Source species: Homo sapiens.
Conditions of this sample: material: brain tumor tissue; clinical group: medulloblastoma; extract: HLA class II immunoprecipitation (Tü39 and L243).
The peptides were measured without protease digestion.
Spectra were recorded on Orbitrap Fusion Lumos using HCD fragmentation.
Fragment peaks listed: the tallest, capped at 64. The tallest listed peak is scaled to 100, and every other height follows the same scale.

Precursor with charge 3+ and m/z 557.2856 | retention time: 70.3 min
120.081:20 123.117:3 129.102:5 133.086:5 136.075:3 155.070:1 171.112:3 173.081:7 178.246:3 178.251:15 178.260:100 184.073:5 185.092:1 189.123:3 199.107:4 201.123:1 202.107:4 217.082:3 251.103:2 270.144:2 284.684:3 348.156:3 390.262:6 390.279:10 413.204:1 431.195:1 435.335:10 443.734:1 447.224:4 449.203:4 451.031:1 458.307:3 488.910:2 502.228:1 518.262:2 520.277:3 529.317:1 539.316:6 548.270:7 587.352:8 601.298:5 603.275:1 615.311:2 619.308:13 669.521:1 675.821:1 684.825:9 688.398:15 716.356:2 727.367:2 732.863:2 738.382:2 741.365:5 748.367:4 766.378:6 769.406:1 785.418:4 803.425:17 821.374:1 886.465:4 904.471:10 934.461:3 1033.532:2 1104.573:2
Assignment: TPSYVAFTDTERLIG
Estimated confidence: firm, 99%
Molecular formula: C75H116N18O25; Bond coverage: 11 of 14; Observed mass: 1668.835 Da
Fragment annotation: {"Imm-F": 120.08, "Imm-Y": 136.08, "a2": 171.11, "int. PS": 185.09, "y2": 189.12, "b2": 199.11, "int. TD": 217.08, "int. SY": 251.10, "int. PSY": 348.16, "b4-H2O": 431.20, "y8-H2O^2+": 443.73, "int. PSYV": 447.22, "b4": 449.20, "y4": 458.31, "int. DTER": 502.23, "int. PSYVA": 518.26, "a5": 520.28, "b5": 548.27, "y5": 587.35, "b6-H2O": 601.30, "b6": 619.31, "b12-H2O^2+": 675.82, "b12^2+": 684.83, "y6": 688.40, "y13-H2O^2+": 727.37, "a7": 738.38, "b13^2+": 741.37, "b7-H2O": 748.37, "b7": 766.38, "y7-H2O": 785.42, "y7": 803.43, "y8-H2O": 886.47, "y8": 904.47, "y9-H2O": 1033.53, "y10-H2O": 1104.57}